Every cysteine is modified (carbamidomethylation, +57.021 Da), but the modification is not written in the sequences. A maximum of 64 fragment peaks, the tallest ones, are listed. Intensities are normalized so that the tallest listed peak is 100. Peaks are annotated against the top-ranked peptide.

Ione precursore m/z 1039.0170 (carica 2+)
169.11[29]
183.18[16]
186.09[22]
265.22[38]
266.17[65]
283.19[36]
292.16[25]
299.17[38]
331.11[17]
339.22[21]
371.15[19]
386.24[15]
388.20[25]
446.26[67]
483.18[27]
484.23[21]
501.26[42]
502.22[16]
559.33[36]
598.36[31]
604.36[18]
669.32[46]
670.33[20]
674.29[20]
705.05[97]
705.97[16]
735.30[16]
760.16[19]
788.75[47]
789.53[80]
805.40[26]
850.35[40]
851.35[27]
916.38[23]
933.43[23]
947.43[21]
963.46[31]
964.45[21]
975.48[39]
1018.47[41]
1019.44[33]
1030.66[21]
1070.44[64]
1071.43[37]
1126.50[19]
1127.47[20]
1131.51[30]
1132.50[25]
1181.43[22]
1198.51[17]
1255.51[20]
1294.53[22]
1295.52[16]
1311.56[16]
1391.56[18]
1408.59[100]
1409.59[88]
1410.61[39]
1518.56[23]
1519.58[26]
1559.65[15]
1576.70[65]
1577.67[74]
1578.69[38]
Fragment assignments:
  265.22 y2-18
  266.17 y2-17
  283.19 y2
  299.17 b3
  386.24 b4
  446.26 y3
  483.18 b5-18
  501.26 b5
  502.22 b5 13C
  559.33 y4
  598.36 b6
  669.32 b7
  670.33 b7 13C
  674.29 y5
  705.05 y11^2
  805.40 y6
  916.38 y7-17
  933.43 y7
  1070.44 y8
  1071.43 y8 13C
  1126.50 b11-18
  1127.47 b11-17
  1198.51 y9
  1255.51 b12-17
  1294.53 y10-17
  1295.52 y10-17 13C
  1311.56 y10
  1408.59 y11
  1409.59 y11 13C
  1518.56 b14
  1519.58 b14 13C
  1576.70 y13
  1577.67 y13 13C
Peptide call: LGQSDPAPLQHQMDIYQK[+8.0142]
Match probability: 99%
Mods: a heavy SILAC label on K18
Formula: C84[13C]6H141N23[15N]2O29S
Explained intensity: 60%
Neutral mass: 2076.019 Da
Residues the ladder does not order: L1-Q3, Q17-K18

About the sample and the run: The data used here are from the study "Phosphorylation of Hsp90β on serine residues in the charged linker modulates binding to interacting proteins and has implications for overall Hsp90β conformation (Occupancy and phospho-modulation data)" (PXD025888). Species sampled: Homo sapiens. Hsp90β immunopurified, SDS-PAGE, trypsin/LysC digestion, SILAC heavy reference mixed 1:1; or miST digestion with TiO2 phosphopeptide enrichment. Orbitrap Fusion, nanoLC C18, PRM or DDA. For these measurements the instrument was Orbitrap Fusion. Fragment tolerance: 0.5 m/z.